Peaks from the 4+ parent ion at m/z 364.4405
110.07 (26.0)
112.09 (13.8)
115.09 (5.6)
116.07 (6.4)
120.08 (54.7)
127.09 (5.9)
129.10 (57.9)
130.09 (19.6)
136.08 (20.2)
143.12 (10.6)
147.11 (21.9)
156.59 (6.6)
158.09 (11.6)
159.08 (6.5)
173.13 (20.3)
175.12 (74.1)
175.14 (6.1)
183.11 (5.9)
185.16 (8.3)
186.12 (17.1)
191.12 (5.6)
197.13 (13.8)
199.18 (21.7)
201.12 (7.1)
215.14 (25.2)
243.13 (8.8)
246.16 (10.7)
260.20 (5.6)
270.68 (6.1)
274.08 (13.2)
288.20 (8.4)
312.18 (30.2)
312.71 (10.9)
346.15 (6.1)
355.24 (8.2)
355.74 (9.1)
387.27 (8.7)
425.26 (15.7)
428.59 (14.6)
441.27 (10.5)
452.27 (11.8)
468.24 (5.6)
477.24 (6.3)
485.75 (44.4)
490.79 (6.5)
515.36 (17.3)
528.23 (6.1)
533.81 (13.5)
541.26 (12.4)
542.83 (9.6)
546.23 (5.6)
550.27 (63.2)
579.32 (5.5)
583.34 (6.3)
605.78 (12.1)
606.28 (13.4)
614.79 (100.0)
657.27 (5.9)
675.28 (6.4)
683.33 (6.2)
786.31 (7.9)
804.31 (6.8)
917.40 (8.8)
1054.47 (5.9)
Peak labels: 175.12 is y1 +R | 312.18 is y2 +H | 156.59 is y2^2 | 425.26 is y3 +I | 485.75 is y7^2 | 550.27 is y8^2 +E | 614.79 is y9^2 +E | 158.09 is y1-17 | 541.26 is y8-18^2 | 605.78 is y9-18^2 | 199.18 is a2 | 215.14 is int LE-28 | 243.13 is int LE | 546.23 is int EEMR | 110.07 is Imm-H | 112.09 is Imm-R-17 | 606.28 is y9-18^2 13C
Best candidate: ILEEMREEIHR, probability 0.99
Modifications: none
Chemical formula: C61H103N19O20S
Calculated mass: 1453.7347 Da
Bond coverage: 6 of 10
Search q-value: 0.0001
Source protein: Nucleosome-remodeling factor subunit BPTF (BPTF, Q12830)

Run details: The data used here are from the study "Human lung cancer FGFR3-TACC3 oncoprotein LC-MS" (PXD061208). Biological source: Homo sapiens. RIPA lysis, anti-FLAG M2 bead immunoprecipitation, FASP trypsin digestion; nanoLC (C18, 60 min gradient) on Orbitrap Exploris 480 with FAIMS (-40/-60 V), DDA HCD, label-free. Sample details: strain: A549; material: cell lysate immunoprecipitate; genotype: FGFR3 overexpression; extract: anti-FLAG immunoprecipitation. Proteins were cut into peptides with trypsin. Fragmentation by HCD; spectra measured on Orbitrap Exploris 480.